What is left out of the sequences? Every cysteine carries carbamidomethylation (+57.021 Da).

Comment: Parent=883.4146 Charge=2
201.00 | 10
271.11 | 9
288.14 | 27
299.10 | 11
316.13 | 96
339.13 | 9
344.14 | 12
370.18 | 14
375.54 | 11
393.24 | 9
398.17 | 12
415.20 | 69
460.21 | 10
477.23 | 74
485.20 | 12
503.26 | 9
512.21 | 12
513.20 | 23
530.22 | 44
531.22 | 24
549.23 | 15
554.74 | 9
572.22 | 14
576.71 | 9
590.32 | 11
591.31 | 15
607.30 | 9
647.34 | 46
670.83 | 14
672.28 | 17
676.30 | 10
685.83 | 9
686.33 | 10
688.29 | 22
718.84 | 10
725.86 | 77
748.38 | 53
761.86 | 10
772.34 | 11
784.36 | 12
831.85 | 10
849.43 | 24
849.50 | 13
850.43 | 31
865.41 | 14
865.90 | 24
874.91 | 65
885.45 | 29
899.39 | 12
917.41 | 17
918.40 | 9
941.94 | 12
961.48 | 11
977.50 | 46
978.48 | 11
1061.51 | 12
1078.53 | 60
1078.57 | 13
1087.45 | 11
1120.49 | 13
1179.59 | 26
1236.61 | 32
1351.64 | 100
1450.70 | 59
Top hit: WEVDGTTQTTGIENSK (prob. 99%)
Modifications: none
Elemental formula: C74H116N20O30
Calculated monoisotopic mass: 1764.8166 Da
Error: -1.1 ppm
Intensity explained: 65%
Cleavages seen: 11 of 15
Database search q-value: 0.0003
Neutral mass: 1764.815 Da
Termini: one end was not made by the enzyme
Residues whose order the peaks leave open: W1-E2, E13-K16
Annotated peaks:
mz,ion
477.23,y4+
590.32,y5+
647.34,y6+
748.38,y7+
849.43,y8+
977.50,y9+
1078.53,y10+
1179.59,y11+
1236.61,y12+
1351.64,y13+
1450.70,y14+
725.86,y14++
316.13,b2+
415.20,b3+
530.22,b4+
688.29,b6+
917.41,b8+
460.21,y4-NH3+
1061.51,y10-NH3+
512.21,b4-H2O+
899.39,b8-H2O+
288.14,a2+
874.91,prec-NH3++

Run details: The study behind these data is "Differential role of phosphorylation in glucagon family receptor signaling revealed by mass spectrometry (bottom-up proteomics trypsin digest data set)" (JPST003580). The sample material stems from Homo sapiens. Sample details: strain: FreeStyle 293-F; material: cells; treatment: vehicle (DMSO); time: 10 min. Proteins were digested with trypsin.